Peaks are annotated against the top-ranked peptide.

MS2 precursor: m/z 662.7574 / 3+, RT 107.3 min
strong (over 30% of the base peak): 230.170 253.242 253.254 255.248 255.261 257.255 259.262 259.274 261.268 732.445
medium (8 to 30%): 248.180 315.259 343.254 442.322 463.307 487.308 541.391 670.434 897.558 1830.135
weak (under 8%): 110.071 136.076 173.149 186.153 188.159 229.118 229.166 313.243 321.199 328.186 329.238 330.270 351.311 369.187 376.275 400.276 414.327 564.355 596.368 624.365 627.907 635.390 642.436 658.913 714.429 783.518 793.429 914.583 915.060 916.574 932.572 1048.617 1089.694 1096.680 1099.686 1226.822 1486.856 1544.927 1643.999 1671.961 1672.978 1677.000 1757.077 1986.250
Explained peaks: 230.170 is cleaved tag, 315.259 is a1, 328.186 is VVE internal, 343.254 is b1, 376.275 is y1, 414.327 is a2, 442.322 is b2, 463.307 is y2, 541.391 is b3, 564.355 is y3, 627.907 is b7(2+), 635.390 is y4, 642.436 is a4, 658.913 is y8(2+), 670.434 is b4, 714.429 is y5-18, 732.445 is y5, 783.518 is b5, 897.558 is b6, 1089.694 is y6, 1544.927 is y10, 1643.999 is y11, 1986.250 is parent
ID: (+229.16)-IVVELNK(+229.16)PATSK(+229.16) (prob. 99%)
Modified residues: a TMT 6/10/11-plex tag on the N-terminus, a TMT 6/10/11-plex tag on K7 and a TMT 6/10/11-plex tag on K12
Mass error: +0.5 ppm
Explained intensity: 35%
Organism: Mytilus galloprovincialis
Observed mass: 1985.250 Da

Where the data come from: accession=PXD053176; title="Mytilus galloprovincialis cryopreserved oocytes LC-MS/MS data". Sample: Mytilus galloprovincialis. Conditions of this sample: material: oocytes; multiplexed conditions: seawater control, DMSO 1.5 M, ethylene glycol 1.5 M, each cryoprotectant with flash freezing or monitored slow freezing; fraction: 7. The protease used was trypsin. Instrument of acquisition: LTQ Orbitrap Elite.